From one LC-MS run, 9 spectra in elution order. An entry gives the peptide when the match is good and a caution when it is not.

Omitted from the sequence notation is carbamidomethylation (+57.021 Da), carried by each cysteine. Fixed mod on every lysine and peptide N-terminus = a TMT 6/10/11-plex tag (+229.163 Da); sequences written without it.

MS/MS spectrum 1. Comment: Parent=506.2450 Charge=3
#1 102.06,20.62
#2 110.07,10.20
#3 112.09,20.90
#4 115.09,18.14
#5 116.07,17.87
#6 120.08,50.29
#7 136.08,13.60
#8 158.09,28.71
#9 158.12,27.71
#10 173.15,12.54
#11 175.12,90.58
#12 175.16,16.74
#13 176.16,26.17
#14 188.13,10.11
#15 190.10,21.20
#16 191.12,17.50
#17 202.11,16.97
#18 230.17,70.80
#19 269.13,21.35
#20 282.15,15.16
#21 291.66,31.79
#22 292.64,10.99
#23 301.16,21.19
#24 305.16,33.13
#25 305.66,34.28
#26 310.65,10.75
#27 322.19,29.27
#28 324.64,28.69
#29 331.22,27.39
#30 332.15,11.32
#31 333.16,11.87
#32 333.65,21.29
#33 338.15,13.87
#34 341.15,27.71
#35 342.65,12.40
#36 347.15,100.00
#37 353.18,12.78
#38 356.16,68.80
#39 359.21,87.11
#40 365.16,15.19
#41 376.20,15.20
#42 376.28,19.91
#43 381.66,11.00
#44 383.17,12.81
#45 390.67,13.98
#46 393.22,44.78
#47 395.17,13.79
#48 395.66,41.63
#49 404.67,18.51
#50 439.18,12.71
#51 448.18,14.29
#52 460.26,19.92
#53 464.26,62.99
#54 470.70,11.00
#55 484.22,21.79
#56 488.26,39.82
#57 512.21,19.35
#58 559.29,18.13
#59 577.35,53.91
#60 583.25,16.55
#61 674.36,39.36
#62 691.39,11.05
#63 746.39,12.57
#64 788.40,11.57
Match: EEAENNLAAFR, carrying an aluminium ion in place of three protons (+23.958 Da) at an undetermined site
How sure: very likely
Neutral mass: 1515.713 Da
Annotated peaks:
#1 102.06,20.62 = imm(E)
#2 110.07,10.20 = ?
#3 112.09,20.90 = imm(R-NH3)
#4 115.09,18.14 = ?
#5 116.07,17.87 = ?
#6 120.08,50.29 = imm(F)
#7 136.08,13.60 = ?
#8 158.09,28.71 = y1-NH3
#9 158.12,27.71 = ?
#10 173.15,12.54 = ?
#11 175.12,90.58 = y1
#12 175.16,16.74 = ?
#13 176.16,26.17 = ?
#14 188.13,10.11 = ?
#15 190.10,21.20 = ?
#16 191.12,17.50 = ?
#17 202.11,16.97 = ?
#18 230.17,70.80 = intact tag
#19 269.13,21.35 = ?
#20 282.15,15.16 = ?
#21 291.66,31.79 = ?
#22 292.64,10.99 = ?
#23 301.16,21.19 = ?
#24 305.16,33.13 = y2-NH3
#25 305.66,34.28 = ?
#26 310.65,10.75 = ?
#27 322.19,29.27 = y2
#28 324.64,28.69 = ?
#29 331.22,27.39 = a1
#30 332.15,11.32 = ?
#31 333.16,11.87 = ?
#32 333.65,21.29 = ?
#33 338.15,13.87 = ?
#34 341.15,27.71 = ?
#35 342.65,12.40 = ?
#36 347.15,100.00 = ?
#37 353.18,12.78 = ?
#38 356.16,68.80 = ?
#39 359.21,87.11 = b1
#40 365.16,15.19 = ?
#41 376.20,15.20 = y3-NH3
#42 376.28,19.91 = ?
#43 381.66,11.00 = ?
#44 383.17,12.81 = ?
#45 390.67,13.98 = ?
#46 393.22,44.78 = y3
#47 395.17,13.79 = ?
#48 395.66,41.63 = ?
#49 404.67,18.51 = ?
#50 439.18,12.71 = ?
#51 448.18,14.29 = ?
#52 460.26,19.92 = ?
#53 464.26,62.99 = y4
#54 470.70,11.00 = ?
#55 484.22,21.79 = a2
#56 488.26,39.82 = ?
#57 512.21,19.35 = b2
#58 559.29,18.13 = ?
#59 577.35,53.91 = y5
#60 583.25,16.55 = b3
#61 674.36,39.36 = y6-NH3
#62 691.39,11.05 = y6
#63 746.39,12.57 = ?
#64 788.40,11.57 = y7-NH3

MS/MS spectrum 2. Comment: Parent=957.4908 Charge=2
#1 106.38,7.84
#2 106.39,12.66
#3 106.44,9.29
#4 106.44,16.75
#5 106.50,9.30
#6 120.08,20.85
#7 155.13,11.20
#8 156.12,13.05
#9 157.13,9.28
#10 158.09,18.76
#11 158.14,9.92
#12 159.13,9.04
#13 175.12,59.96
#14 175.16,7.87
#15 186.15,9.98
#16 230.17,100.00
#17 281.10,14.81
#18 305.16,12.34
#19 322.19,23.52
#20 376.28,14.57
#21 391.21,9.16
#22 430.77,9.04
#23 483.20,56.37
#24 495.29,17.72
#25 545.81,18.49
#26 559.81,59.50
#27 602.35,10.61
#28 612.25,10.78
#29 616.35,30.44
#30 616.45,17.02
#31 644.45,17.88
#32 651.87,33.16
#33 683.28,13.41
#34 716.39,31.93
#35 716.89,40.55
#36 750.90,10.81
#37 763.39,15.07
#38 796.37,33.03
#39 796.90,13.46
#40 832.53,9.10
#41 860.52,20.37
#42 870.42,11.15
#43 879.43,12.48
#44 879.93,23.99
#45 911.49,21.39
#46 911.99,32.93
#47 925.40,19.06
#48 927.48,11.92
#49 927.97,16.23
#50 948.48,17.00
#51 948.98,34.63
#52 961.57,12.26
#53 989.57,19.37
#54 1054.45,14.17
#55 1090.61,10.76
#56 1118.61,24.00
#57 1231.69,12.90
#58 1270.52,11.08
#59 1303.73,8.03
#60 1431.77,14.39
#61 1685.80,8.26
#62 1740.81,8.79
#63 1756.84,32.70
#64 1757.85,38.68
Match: none found
Neutral mass: 1912.967 Da

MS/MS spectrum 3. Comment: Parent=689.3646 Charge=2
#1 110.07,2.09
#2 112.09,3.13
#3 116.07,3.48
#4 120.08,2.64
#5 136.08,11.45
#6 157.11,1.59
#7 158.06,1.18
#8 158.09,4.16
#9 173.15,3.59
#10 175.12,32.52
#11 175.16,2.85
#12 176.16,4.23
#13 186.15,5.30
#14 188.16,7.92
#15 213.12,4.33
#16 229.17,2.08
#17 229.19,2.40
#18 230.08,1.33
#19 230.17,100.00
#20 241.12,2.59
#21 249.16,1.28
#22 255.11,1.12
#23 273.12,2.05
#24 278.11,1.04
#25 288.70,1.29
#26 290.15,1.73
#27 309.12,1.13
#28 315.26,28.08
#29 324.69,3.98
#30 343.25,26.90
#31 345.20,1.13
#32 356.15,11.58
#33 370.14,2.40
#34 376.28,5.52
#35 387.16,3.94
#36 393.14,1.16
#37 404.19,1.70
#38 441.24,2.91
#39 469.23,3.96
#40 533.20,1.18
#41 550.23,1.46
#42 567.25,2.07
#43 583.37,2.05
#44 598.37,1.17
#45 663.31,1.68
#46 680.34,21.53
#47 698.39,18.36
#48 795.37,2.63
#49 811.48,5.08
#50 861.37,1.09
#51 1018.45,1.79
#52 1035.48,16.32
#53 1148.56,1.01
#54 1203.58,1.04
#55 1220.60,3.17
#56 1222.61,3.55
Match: LPE(+14.02)DLYNDR
How sure: very likely
Monoisotopic mass: 1376.7139 Da
Precursor error: +0.6 ppm
Bond coverage: 7 of 8
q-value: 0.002
Neutral mass: 1376.715 Da
Order taken from the database: P2-E3
Annotated peaks:
#1 110.07,2.09 = ?
#2 112.09,3.13 = imm(R-NH3)
#3 116.07,3.48 = ?
#4 120.08,2.64 = ?
#5 136.08,11.45 = imm(Y)
#6 157.11,1.59 = y1-H2O
#7 158.06,1.18 = ?
#8 158.09,4.16 = y1-NH3
#9 173.15,3.59 = ?
#10 175.12,32.52 = y1
#11 175.16,2.85 = ?
#12 176.16,4.23 = ?
#13 186.15,5.30 = ?
#14 188.16,7.92 = ?
#15 213.12,4.33 = internal-PE(+14.02)-CO
#16 229.17,2.08 = ?
#17 229.19,2.40 = ?
#18 230.08,1.33 = internal-ND
#19 230.17,100.00 = intact tag
#20 241.12,2.59 = internal-PE(+14.02)
#21 249.16,1.28 = ?
#22 255.11,1.12 = ?
#23 273.12,2.05 = y2-NH3
#24 278.11,1.04 = internal-YN
#25 288.70,1.29 = ?
#26 290.15,1.73 = y2
#27 309.12,1.13 = ?
#28 315.26,28.08 = a1
#29 324.69,3.98 = ?
#30 343.25,26.90 = b1
#31 345.20,1.13 = ?
#32 356.15,11.58 = internal-PE(+14.02)D
#33 370.14,2.40 = ?
#34 376.28,5.52 = ?
#35 387.16,3.94 = y3-NH3
#36 393.14,1.16 = internal-YND
#37 404.19,1.70 = y3
#38 441.24,2.91 = ?
#39 469.23,3.96 = internal-PE(+14.02)DL
#40 533.20,1.18 = ?
#41 550.23,1.46 = y4-NH3
#42 567.25,2.07 = y4
#43 583.37,2.05 = b3
#44 598.37,1.17 = ?
#45 663.31,1.68 = y5-NH3
#46 680.34,21.53 = y5
#47 698.39,18.36 = b4
#48 795.37,2.63 = y6
#49 811.48,5.08 = b5
#50 861.37,1.09 = ?
#51 1018.45,1.79 = y8-NH3
#52 1035.48,16.32 = y8
#53 1148.56,1.01 = ?
#54 1203.58,1.04 = ?
#55 1220.60,3.17 = ?
#56 1222.61,3.55 = ?

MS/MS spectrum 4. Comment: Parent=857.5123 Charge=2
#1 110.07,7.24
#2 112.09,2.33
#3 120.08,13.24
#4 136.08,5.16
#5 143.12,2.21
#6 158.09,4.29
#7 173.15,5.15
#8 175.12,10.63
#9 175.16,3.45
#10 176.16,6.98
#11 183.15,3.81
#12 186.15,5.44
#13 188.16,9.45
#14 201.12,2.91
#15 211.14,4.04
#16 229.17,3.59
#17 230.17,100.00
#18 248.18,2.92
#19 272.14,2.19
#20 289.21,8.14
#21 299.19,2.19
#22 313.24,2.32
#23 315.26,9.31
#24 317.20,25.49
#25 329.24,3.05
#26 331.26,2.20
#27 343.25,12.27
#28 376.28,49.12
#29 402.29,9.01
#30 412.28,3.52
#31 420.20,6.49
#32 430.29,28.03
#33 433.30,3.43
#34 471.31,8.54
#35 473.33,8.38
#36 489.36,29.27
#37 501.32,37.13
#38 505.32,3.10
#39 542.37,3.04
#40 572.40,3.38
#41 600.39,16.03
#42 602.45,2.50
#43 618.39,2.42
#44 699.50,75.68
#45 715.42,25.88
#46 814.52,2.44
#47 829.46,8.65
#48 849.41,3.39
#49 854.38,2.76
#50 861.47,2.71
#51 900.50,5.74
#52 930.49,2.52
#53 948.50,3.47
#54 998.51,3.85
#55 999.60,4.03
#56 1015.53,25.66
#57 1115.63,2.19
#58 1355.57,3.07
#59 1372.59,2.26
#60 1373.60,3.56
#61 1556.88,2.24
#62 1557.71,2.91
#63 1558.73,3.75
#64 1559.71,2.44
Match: SLAVDNADPILK
How sure: near certain
Monoisotopic mass: 1713.0078 Da
Precursor error: +1.3 ppm
Bond coverage: 11 of 11
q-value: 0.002
Neutral mass: 1713.010 Da
Cleavage: one end was not made by the enzyme
Order taken from the database: none
Annotated peaks:
#1 110.07,7.24 = ?
#2 112.09,2.33 = ?
#3 120.08,13.24 = ?
#4 136.08,5.16 = ?
#5 143.12,2.21 = ?
#6 158.09,4.29 = ?
#7 173.15,5.15 = ?
#8 175.12,10.63 = ?
#9 175.16,3.45 = ?
#10 176.16,6.98 = ?
#11 183.15,3.81 = internal-PI-CO
#12 186.15,5.44 = ?
#13 188.16,9.45 = ?
#14 201.12,2.91 = ?
#15 211.14,4.04 = internal-PI
#16 229.17,3.59 = ?
#17 230.17,100.00 = intact tag
#18 248.18,2.92 = ?
#19 272.14,2.19 = ?
#20 289.21,8.14 = a1
#21 299.19,2.19 = ?
#22 313.24,2.32 = ?
#23 315.26,9.31 = ?
#24 317.20,25.49 = b1
#25 329.24,3.05 = ?
#26 331.26,2.20 = ?
#27 343.25,12.27 = ?
#28 376.28,49.12 = y1
#29 402.29,9.01 = a2
#30 412.28,3.52 = b2-H2O
#31 420.20,6.49 = ?
#32 430.29,28.03 = b2
#33 433.30,3.43 = ?
#34 471.31,8.54 = ?
#35 473.33,8.38 = a3
#36 489.36,29.27 = y2
#37 501.32,37.13 = b3
#38 505.32,3.10 = ?
#39 542.37,3.04 = ?
#40 572.40,3.38 = a4
#41 600.39,16.03 = b4
#42 602.45,2.50 = y3
#43 618.39,2.42 = ?
#44 699.50,75.68 = y4
#45 715.42,25.88 = b5
#46 814.52,2.44 = y5
#47 829.46,8.65 = b6
#48 849.41,3.39 = ?
#49 854.38,2.76 = ?
#50 861.47,2.71 = ?
#51 900.50,5.74 = b7
#52 930.49,2.52 = ?
#53 948.50,3.47 = ?
#54 998.51,3.85 = b8-NH3
#55 999.60,4.03 = y7
#56 1015.53,25.66 = b8
#57 1115.63,2.19 = ?
#58 1355.57,3.07 = ?
#59 1372.59,2.26 = ?
#60 1373.60,3.56 = ?
#61 1556.88,2.24 = ?
#62 1557.71,2.91 = ?
#63 1558.73,3.75 = ?
#64 1559.71,2.44 = ?

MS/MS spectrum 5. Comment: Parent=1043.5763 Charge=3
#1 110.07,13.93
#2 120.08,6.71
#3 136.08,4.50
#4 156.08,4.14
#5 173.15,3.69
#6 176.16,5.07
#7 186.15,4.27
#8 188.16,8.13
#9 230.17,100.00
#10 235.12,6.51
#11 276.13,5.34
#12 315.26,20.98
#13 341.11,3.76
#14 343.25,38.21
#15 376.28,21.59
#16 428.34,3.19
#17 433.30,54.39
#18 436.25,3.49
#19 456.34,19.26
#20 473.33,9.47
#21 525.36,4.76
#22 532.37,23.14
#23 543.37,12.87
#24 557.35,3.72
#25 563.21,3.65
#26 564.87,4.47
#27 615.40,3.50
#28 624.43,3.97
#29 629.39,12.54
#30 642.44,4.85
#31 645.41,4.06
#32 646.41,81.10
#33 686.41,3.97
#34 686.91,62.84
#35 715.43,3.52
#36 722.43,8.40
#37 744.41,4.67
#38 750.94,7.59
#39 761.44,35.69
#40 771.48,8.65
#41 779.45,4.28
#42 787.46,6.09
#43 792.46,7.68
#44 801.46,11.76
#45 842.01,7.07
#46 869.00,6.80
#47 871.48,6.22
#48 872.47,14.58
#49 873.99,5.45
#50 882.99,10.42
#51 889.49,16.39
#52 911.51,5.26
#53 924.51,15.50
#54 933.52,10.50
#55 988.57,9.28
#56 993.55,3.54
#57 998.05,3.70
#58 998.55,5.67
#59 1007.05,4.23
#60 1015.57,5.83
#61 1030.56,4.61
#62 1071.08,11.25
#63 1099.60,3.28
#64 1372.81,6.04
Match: ILSVEKEDAGTYTFQVQN(+0.98)NVGK
How sure: very likely
Monoisotopic mass: 3127.7010 Da
Precursor error: +1.9 ppm
Bond coverage: 21 of 21
Neutral mass: 3127.707 Da
Order taken from the database: none
Annotated peaks:
#1 110.07,13.93 = ?
#2 120.08,6.71 = imm(F)
#3 136.08,4.50 = imm(Y)
#4 156.08,4.14 = ?
#5 173.15,3.69 = ?
#6 176.16,5.07 = ?
#7 186.15,4.27 = ?
#8 188.16,8.13 = ?
#9 230.17,100.00 = intact tag
#10 235.12,6.51 = ?
#11 276.13,5.34 = internal-FQ
#12 315.26,20.98 = a1
#13 341.11,3.76 = ?
#14 343.25,38.21 = b1
#15 376.28,21.59 = y1
#16 428.34,3.19 = a2
#17 433.30,54.39 = y2
#18 436.25,3.49 = ?
#19 456.34,19.26 = b2
#20 473.33,9.47 = ?
#21 525.36,4.76 = b3-H2O
#22 532.37,23.14 = y3
#23 543.37,12.87 = b3
#24 557.35,3.72 = ?
#25 563.21,3.65 = ?
#26 564.87,4.47 = b6++
#27 615.40,3.50 = ?
#28 624.43,3.97 = b4-H2O
#29 629.39,12.54 = b7++
#30 642.44,4.85 = b4
#31 645.41,4.06 = ?
#32 646.41,81.10 = y4
#33 686.41,3.97 = ?
#34 686.91,62.84 = b8++
#35 715.43,3.52 = ?
#36 722.43,8.40 = b9++
#37 744.41,4.67 = y5-NH3
#38 750.94,7.59 = b10++
#39 761.44,35.69 = y5
#40 771.48,8.65 = b5
#41 779.45,4.28 = ?
#42 787.46,6.09 = ?
#43 792.46,7.68 = b11-H2O++
#44 801.46,11.76 = b11++
#45 842.01,7.07 = ?
#46 869.00,6.80 = ?
#47 871.48,6.22 = ?
#48 872.47,14.58 = y6-NH3
#49 873.99,5.45 = b12-H2O++
#50 882.99,10.42 = b12++
#51 889.49,16.39 = y6
#52 911.51,5.26 = ?
#53 924.51,15.50 = b13-H2O++
#54 933.52,10.50 = b13++
#55 988.57,9.28 = y7
#56 993.55,3.54 = ?
#57 998.05,3.70 = b14-H2O++
#58 998.55,5.67 = b14-NH3++
#59 1007.05,4.23 = b14++
#60 1015.57,5.83 = ?
#61 1030.56,4.61 = ?
#62 1071.08,11.25 = b15++
#63 1099.60,3.28 = y8-NH3
#64 1372.81,6.04 = b8

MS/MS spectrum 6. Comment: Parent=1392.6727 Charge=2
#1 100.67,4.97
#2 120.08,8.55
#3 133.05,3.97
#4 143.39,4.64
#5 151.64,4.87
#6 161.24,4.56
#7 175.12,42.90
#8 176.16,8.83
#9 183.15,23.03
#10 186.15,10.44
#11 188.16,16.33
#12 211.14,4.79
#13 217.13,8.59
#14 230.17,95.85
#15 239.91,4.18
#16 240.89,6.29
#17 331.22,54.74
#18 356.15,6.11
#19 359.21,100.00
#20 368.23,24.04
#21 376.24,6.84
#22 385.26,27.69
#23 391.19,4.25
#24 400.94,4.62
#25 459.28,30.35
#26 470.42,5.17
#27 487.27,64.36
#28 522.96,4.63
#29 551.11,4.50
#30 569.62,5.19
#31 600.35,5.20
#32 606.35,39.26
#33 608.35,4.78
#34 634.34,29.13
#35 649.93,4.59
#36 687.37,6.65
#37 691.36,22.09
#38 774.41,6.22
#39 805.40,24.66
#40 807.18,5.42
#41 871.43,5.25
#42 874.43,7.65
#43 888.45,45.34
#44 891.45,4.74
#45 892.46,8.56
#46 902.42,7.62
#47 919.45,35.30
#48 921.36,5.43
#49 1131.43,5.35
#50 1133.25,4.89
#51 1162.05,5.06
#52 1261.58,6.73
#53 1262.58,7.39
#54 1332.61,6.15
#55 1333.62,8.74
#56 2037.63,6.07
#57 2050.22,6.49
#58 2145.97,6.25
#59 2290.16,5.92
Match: EQFGNNPFSSLAGNSDNSSSQPLR isolated at M+2
How sure: near certain
Monoisotopic mass: 2781.3157 Da
Bond coverage: 14 of 23
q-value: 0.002
Neutral mass: 2783.331 Da (M+2 peak)
Order taken from the database: P7-L11, G13-D16, S20-Q21, P22-L23
Annotated peaks:
#1 100.67,4.97 = ?
#2 120.08,8.55 = imm(F)
#3 133.05,3.97 = ?
#4 143.39,4.64 = ?
#5 151.64,4.87 = ?
#6 161.24,4.56 = ?
#7 175.12,42.90 = y1
#8 176.16,8.83 = ?
#9 183.15,23.03 = internal-PL-CO
#10 186.15,10.44 = ?
#11 188.16,16.33 = ?
#12 211.14,4.79 = internal-PL
#13 217.13,8.59 = ?
#14 230.17,95.85 = intact tag
#15 239.91,4.18 = ?
#16 240.89,6.29 = ?
#17 331.22,54.74 = a1
#18 356.15,6.11 = ?
#19 359.21,100.00 = b1
#20 368.23,24.04 = y3-NH3
#21 376.24,6.84 = ?
#22 385.26,27.69 = y3
#23 391.19,4.25 = ?
#24 400.94,4.62 = ?
#25 459.28,30.35 = a2
#26 470.42,5.17 = ?
#27 487.27,64.36 = b2
#28 522.96,4.63 = ?
#29 551.11,4.50 = ?
#30 569.62,5.19 = ?
#31 600.35,5.20 = y5
#32 606.35,39.26 = a3
#33 608.35,4.78 = ?
#34 634.34,29.13 = b3
#35 649.93,4.59 = ?
#36 687.37,6.65 = y6
#37 691.36,22.09 = b4
#38 774.41,6.22 = y7
#39 805.40,24.66 = b5
#40 807.18,5.42 = ?
#41 871.43,5.25 = y8-NH3
#42 874.43,7.65 = ?
#43 888.45,45.34 = y8
#44 891.45,4.74 = a6
#45 892.46,8.56 = a6 13C
#46 902.42,7.62 = b6-NH3
#47 919.45,35.30 = b6
#48 921.36,5.43 = ?
#49 1131.43,5.35 = ?
#50 1133.25,4.89 = ?
#51 1162.05,5.06 = ?
#52 1261.58,6.73 = y12
#53 1262.58,7.39 = y12 13C
#54 1332.61,6.15 = y13
#55 1333.62,8.74 = y13 13C
#56 2037.63,6.07 = ?
#57 2050.22,6.49 = ?
#58 2145.97,6.25 = ?
#59 2290.16,5.92 = ?

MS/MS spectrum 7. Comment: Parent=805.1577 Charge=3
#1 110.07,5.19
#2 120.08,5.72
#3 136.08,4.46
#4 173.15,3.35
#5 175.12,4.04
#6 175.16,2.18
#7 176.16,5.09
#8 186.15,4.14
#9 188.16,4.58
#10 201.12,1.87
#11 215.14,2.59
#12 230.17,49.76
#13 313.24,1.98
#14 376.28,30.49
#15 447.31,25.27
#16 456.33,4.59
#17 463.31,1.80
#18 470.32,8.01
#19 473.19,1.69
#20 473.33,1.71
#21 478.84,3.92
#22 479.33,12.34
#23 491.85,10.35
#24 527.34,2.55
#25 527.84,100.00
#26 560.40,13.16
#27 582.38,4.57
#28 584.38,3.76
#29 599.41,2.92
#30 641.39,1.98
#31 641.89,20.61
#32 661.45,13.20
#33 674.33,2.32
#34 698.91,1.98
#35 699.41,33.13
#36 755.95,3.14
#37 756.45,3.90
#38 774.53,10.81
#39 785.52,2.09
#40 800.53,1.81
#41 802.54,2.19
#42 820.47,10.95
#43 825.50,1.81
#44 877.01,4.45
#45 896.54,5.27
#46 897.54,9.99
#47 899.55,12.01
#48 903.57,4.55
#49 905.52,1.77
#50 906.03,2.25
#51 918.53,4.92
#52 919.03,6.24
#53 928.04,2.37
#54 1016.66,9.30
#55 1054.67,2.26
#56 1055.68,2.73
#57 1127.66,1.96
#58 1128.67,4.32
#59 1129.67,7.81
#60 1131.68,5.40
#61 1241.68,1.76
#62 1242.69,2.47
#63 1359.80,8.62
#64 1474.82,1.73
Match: no confident match
Neutral mass: 2412.451 Da

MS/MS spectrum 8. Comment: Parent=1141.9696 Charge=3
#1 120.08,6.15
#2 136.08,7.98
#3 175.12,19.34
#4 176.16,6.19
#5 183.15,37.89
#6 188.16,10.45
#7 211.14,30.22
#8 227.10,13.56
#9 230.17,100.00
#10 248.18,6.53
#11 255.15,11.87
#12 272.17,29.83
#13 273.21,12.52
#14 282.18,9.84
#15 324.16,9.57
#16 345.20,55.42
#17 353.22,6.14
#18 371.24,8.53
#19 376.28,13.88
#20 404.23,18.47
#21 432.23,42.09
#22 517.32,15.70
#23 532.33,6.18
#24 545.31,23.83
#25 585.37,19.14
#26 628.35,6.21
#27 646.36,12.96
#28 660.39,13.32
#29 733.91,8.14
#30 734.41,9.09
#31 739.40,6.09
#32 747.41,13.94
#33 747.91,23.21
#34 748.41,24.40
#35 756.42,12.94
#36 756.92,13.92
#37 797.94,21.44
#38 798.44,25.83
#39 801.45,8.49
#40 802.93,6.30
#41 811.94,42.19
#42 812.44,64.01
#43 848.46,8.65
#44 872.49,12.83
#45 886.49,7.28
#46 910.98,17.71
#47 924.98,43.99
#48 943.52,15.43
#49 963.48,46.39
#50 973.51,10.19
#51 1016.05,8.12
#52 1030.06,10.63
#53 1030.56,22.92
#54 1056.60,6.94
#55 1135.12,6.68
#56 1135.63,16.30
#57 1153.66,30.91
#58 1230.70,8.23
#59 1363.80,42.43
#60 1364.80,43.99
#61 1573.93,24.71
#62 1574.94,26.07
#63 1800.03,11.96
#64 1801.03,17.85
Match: DSLTTTDSSKQPEPLPLPLAASETLVPR isolated at M+2
How sure: near certain
Monoisotopic mass: 3420.8758 Da
Bond coverage: 21 of 27
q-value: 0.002
Neutral mass: 3422.887 Da (M+2 peak)
Order taken from the database: S8-K10, P12-E13, P16-L17, S22-E23, T24-L25
Annotated peaks:
#1 120.08,6.15 = ?
#2 136.08,7.98 = ?
#3 175.12,19.34 = y1
#4 176.16,6.19 = ?
#5 183.15,37.89 = internal-PL-CO
#6 188.16,10.45 = ?
#7 211.14,30.22 = internal-PL
#8 227.10,13.56 = internal-PE
#9 230.17,100.00 = intact tag
#10 248.18,6.53 = ?
#11 255.15,11.87 = y2-NH3
#12 272.17,29.83 = y2
#13 273.21,12.52 = ?
#14 282.18,9.84 = internal-PLA
#15 324.16,9.57 = internal-PEP
#16 345.20,55.42 = b1
#17 353.22,6.14 = internal-PLAA
#18 371.24,8.53 = y3
#19 376.28,13.88 = ?
#20 404.23,18.47 = a2
#21 432.23,42.09 = b2
#22 517.32,15.70 = a3
#23 532.33,6.18 = internal-SSK
#24 545.31,23.83 = b3
#25 585.37,19.14 = y5
#26 628.35,6.21 = b4-H2O
#27 646.36,12.96 = b4
#28 660.39,13.32 = internal-SSKQ
#29 733.91,8.14 = ?
#30 734.41,9.09 = ?
#31 739.40,6.09 = ?
#32 747.41,13.94 = b5
#33 747.91,23.21 = b10++
#34 748.41,24.40 = b10++ 13C
#35 756.42,12.94 = ?
#36 756.92,13.92 = ?
#37 797.94,21.44 = ?
#38 798.44,25.83 = ?
#39 801.45,8.49 = y7
#40 802.93,6.30 = b11-H2O++
#41 811.94,42.19 = b11++
#42 812.44,64.01 = b11++ 13C
#43 848.46,8.65 = b6
#44 872.49,12.83 = y8
#45 886.49,7.28 = ?
#46 910.98,17.71 = ?
#47 924.98,43.99 = b13++
#48 943.52,15.43 = y9
#49 963.48,46.39 = b7
#50 973.51,10.19 = b14++
#51 1016.05,8.12 = ?
#52 1030.06,10.63 = b15++
#53 1030.56,22.92 = b15++ 13C
#54 1056.60,6.94 = y10
#55 1135.12,6.68 = b17++
#56 1135.63,16.30 = prec-NH3+++
#57 1153.66,30.91 = y11
#58 1230.70,8.23 = ?
#59 1363.80,42.43 = y13
#60 1364.80,43.99 = y13 13C
#61 1573.93,24.71 = y15
#62 1574.94,26.07 = y15 13C
#63 1800.03,11.96 = y17
#64 1801.03,17.85 = y17 13C

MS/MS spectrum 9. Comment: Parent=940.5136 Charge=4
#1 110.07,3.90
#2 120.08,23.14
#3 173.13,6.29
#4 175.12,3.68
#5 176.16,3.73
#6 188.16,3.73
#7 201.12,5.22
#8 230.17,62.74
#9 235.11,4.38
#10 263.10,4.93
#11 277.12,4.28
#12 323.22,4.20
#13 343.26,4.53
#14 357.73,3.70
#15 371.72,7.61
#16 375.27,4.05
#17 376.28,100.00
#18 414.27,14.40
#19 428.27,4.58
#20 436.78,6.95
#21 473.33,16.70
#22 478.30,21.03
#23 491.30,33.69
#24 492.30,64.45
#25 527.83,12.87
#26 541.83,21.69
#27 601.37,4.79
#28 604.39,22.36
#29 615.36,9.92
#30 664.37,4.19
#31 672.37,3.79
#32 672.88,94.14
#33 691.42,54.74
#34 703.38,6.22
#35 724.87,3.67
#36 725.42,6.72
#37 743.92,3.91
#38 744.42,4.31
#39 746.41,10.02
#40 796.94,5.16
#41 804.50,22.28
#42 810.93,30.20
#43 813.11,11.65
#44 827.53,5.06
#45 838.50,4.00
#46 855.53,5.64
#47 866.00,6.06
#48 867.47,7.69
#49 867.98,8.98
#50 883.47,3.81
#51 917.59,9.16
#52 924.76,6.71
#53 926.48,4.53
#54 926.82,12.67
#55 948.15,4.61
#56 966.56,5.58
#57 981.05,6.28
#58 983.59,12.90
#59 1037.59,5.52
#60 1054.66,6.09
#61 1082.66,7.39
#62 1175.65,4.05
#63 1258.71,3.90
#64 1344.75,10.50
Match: IRENIQVFDFELTEKDM(+15.99)EELLSLDK isolated at M+1
How sure: near certain
Monoisotopic mass: 3757.0104 Da
Bond coverage: 16 of 24
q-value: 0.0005
Neutral mass: 3758.025 Da (M+1 peak)
Order taken from the database: R2-N4, T13-E19
Annotated peaks:
#1 110.07,3.90 = ?
#2 120.08,23.14 = imm(F)
#3 173.13,6.29 = internal-LS-CO
#4 175.12,3.68 = ?
#5 176.16,3.73 = ?
#6 188.16,3.73 = ?
#7 201.12,5.22 = internal-LS
#8 230.17,62.74 = intact tag
#9 235.11,4.38 = internal-FD-CO
#10 263.10,4.93 = internal-FD
#11 277.12,4.28 = internal-FE
#12 323.22,4.20 = ?
#13 343.26,4.53 = b1
#14 357.73,3.70 = ?
#15 371.72,7.61 = b4++
#16 375.27,4.05 = ?
#17 376.28,100.00 = y1
#18 414.27,14.40 = ?
#19 428.27,4.58 = b5++
#20 436.78,6.95 = ?
#21 473.33,16.70 = ?
#22 478.30,21.03 = ?
#23 491.30,33.69 = y2
#24 492.30,64.45 = b6++
#25 527.83,12.87 = ?
#26 541.83,21.69 = b7++
#27 601.37,4.79 = ?
#28 604.39,22.36 = y3
#29 615.36,9.92 = b8++
#30 664.37,4.19 = b9-NH3++
#31 672.37,3.79 = ?
#32 672.88,94.14 = b9++
#33 691.42,54.74 = y4
#34 703.38,6.22 = internal-TEKD
#35 724.87,3.67 = ?
#36 725.42,6.72 = b4-NH3
#37 743.92,3.91 = ?
#38 744.42,4.31 = ?
#39 746.41,10.02 = b10++
#40 796.94,5.16 = ?
#41 804.50,22.28 = y5
#42 810.93,30.20 = b11++
#43 813.11,11.65 = ?
#44 827.53,5.06 = a5
#45 838.50,4.00 = b5-NH3
#46 855.53,5.64 = b5
#47 866.00,6.06 = ?
#48 867.47,7.69 = b12++
#49 867.98,8.98 = b12++ 13C
#50 883.47,3.81 = ?
#51 917.59,9.16 = y6
#52 924.76,6.71 = ?
#53 926.48,4.53 = ?
#54 926.82,12.67 = ?
#55 948.15,4.61 = ?
#56 966.56,5.58 = b6-NH3
#57 981.05,6.28 = ?
#58 983.59,12.90 = b6
#59 1037.59,5.52 = ?
#60 1054.66,6.09 = a7
#61 1082.66,7.39 = b7
#62 1175.65,4.05 = ?
#63 1258.71,3.90 = y9-CH4SO
#64 1344.75,10.50 = b9

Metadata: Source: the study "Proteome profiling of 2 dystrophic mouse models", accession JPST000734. The sample originates from Mus musculus. Sample conditions: strain: C57BL/6 background; material: tibialis anterior muscle; health: mixed: healthy and Duchenne muscular dystrophy models; multiplexed genotypes: wild type, mdx, mdx52 (3 mice each); fraction: IEF fraction 29. Digestion enzyme: trypsin. Recorded with HCD fragmentation (instrument: Q Exactive).